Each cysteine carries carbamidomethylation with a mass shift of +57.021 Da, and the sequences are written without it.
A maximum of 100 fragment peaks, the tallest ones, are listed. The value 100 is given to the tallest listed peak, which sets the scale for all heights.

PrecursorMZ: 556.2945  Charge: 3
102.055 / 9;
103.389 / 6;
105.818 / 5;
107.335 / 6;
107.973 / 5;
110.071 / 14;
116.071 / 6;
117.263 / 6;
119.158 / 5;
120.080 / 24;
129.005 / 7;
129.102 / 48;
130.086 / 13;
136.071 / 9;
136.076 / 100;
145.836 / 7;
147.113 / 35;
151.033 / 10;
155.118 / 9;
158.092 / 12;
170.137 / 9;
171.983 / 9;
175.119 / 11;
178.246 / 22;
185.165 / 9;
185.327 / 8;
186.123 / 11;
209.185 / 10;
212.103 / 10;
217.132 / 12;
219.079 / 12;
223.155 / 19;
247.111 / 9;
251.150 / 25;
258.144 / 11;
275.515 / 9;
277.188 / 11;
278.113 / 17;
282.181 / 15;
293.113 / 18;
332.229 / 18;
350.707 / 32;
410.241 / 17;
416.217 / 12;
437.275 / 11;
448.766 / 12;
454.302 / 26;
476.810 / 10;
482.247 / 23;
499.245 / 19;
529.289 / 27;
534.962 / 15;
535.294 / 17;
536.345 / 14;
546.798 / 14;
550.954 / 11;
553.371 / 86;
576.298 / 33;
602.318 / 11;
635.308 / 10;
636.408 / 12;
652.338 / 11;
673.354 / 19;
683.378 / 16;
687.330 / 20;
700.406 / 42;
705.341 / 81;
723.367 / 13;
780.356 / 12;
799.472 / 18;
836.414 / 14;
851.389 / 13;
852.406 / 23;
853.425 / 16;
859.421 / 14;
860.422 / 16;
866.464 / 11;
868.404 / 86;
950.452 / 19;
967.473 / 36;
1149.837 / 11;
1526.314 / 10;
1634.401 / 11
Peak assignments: y1 (147.113) | y3 (332.229) | y5 (576.298) | y6 (705.341) | y7 (868.404) | y8 (967.473) | b1 (155.118) | b4 (454.302) | b5 (553.371) | b5++ (277.188) | b6 (700.406) | b6++ (350.707) | b7 (799.472) | y1-H2O (129.102) | y1-NH3 (130.086) | y6-H2O (687.330) | y8-NH3 (950.452) | b4-NH3 (437.275) | b5-NH3 (536.345) | b6-CH4SO (636.408) | b6-NH3 (683.378) | parent-CH4SO+++ (534.962) | GK internal (186.123) | VM[Oxidation] internal (247.111) | YE internal (293.113) | imm. E (102.055) | imm. Y (136.076) | parent-CH4SO+++ M+1 (535.294)
Plausible peptides:
1. [Delta:H(2)C(2)]-KLSVVM[Oxidation]VYEEDGKK, probability 85%
2. other, probability 15%
Mods: an acetaldehyde adduct on the N-terminus and oxidation on M6
Precursor mass error: -1.9 ppm
Intensity explained: 55%
Observed mass: 1665.862 Da

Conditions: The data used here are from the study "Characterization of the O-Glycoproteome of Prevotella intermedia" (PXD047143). Origin (species): Prevotella intermedia ATCC 25611 = DSM 20706. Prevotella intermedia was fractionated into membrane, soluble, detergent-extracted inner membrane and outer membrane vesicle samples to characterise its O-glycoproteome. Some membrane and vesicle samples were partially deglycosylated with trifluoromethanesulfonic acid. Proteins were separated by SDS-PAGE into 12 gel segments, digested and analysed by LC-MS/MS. The sample: strain: ATCC 25611. The proteins were cleaved with trypsin. The measurements were made on Orbitrap Fusion Lumos.